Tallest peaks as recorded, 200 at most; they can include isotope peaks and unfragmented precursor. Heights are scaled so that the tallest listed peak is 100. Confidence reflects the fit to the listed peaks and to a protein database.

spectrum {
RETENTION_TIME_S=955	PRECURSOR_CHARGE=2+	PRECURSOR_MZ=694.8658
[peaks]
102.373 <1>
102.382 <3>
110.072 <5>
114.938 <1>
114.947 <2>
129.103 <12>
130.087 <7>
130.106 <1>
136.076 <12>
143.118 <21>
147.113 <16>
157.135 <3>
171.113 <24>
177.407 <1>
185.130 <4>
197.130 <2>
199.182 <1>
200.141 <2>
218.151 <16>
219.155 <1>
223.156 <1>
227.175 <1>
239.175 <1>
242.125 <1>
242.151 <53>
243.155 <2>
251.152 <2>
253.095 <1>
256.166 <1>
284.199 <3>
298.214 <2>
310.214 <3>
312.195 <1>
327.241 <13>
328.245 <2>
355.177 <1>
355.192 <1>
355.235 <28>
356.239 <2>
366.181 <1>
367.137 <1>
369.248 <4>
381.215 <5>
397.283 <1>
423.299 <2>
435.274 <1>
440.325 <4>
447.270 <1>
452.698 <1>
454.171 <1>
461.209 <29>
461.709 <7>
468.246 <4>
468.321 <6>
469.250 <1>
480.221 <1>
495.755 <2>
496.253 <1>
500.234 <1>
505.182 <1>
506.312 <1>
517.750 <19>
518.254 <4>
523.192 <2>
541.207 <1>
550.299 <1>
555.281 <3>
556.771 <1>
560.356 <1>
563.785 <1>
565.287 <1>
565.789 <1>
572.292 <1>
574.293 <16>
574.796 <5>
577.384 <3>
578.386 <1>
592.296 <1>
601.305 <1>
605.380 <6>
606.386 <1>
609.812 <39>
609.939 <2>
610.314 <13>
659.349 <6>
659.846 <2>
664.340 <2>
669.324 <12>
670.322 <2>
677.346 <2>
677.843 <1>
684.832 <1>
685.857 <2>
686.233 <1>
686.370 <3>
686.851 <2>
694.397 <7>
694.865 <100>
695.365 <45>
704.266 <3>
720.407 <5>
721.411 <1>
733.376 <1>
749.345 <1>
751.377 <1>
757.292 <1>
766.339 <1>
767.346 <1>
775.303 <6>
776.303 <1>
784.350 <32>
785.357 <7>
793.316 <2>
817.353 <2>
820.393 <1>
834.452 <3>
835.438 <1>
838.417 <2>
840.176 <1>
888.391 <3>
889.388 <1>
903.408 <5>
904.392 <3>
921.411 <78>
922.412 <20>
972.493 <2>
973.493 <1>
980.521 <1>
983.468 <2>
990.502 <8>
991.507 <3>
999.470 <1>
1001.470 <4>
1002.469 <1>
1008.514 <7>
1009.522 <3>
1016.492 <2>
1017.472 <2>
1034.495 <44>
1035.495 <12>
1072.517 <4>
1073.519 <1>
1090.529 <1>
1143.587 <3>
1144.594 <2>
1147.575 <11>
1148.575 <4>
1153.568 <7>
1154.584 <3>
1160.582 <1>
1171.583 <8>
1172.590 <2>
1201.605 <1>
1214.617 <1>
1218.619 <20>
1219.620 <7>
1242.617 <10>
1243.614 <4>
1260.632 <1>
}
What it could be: {"AVALLHDNSSYAK": "high"}
Modified residues: none
Monoisotopic mass: 1387.7096 Da
Share of listed intensity explained: 89%
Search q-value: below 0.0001
Taxon: Nitratidesulfovibrio vulgaris
Observed mass: 1387.717 Da
Residues the ladder does not order: none
Interpreted peaks: 110.072 imm H; 129.103 y1-H2O+; 130.087 y1-NH3+; 130.106 y1-H2O+ M+1; 136.076 imm Y; 143.118 a2+; 147.113 y1+; 157.135 internal-AL-CO; 171.113 b2+; 185.130 internal-AL; 199.182 internal-LL-CO; 200.141 y2-H2O+; 218.151 y2+; 219.155 y2+ M+1; 223.156 internal-LH-CO; 227.175 internal-LL; 242.151 b3+; 243.155 b3+ M+1; 251.152 internal-LH; 253.095 internal-HD; 284.199 internal-VAL; 298.214 internal-ALL; 327.241 a4+; 328.245 a4+ M+1; 355.235 b4+; 356.239 b4+ M+1; 366.181 internal-LHD; 367.137 internal-HDN; 381.215 y3+; 397.283 internal-VALL; 435.274 internal-ALLH; 440.325 a5+; 452.698 y8-NH3++; 454.171 internal-HDNS; 461.209 y8++; 461.709 y8++ M+1; 468.246 y4+; 468.321 b5+; 469.250 y4+ M+1; 480.221 internal-LHDN; 495.755 b10-H2O++; 496.253 b10-H2O++ M+1; 517.750 y9++; 518.254 y9++ M+1; 555.281 y5+; 565.287 y10-H2O++; 565.789 y10-H2O++ M+1; 574.293 y10++; 574.796 y10++ M+1; 577.384 a6+; 578.386 a6+ M+1; 601.305 y11-NH3++; 605.380 b6+; 606.386 b6+ M+1; 609.812 y11++; 610.314 y11++ M+1; 659.349 y12++; 659.846 y12++ M+1; 669.324 y6+; 670.322 y6+ M+1; 685.857 precursor-H2O++; 694.865 precursor++; 695.365 precursor++ M+1; 720.407 b7+; 721.411 b7+ M+1; 766.339 y7-H2O+; 767.346 y7-H2O+ M+1; 784.350 y7+; 785.357 y7+ M+1; 834.452 b8+; 904.392 y8-NH3+; 921.411 y8+; 922.412 y8+ M+1; 980.521 a10+; 990.502 b10-H2O+; 991.507 b10-H2O+ M+1; 1008.514 b10+; 1009.522 b10+ M+1; 1016.492 y9-H2O+; 1017.472 y9-NH3+; 1034.495 y9+; 1035.495 y9+ M+1; 1143.587 a11+; 1144.594 a11+ M+1; 1147.575 y10+; 1148.575 y10+ M+1; 1153.568 b11-H2O+; 1171.583 b11+; 1172.590 b11+ M+1; 1214.617 a12+; 1218.619 y11+; 1219.620 y11+ M+1; 1242.617 b12+; 1243.614 b12+ M+1

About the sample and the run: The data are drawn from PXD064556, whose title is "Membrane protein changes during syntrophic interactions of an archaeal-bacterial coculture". Organisms in this study: Nitratidesulfovibrio vulgaris str. Hildenborough and Methanococcus maripaludis S2. Conditions of this sample: material: whole cells; medium: CCMA medium, anaerobic, 37 °C; time: stationary phase. The enzyme used for digestion was trypsin. The measurements used Orbitrap Exploris 480 as the mass spectrometer and HCD for fragmentation.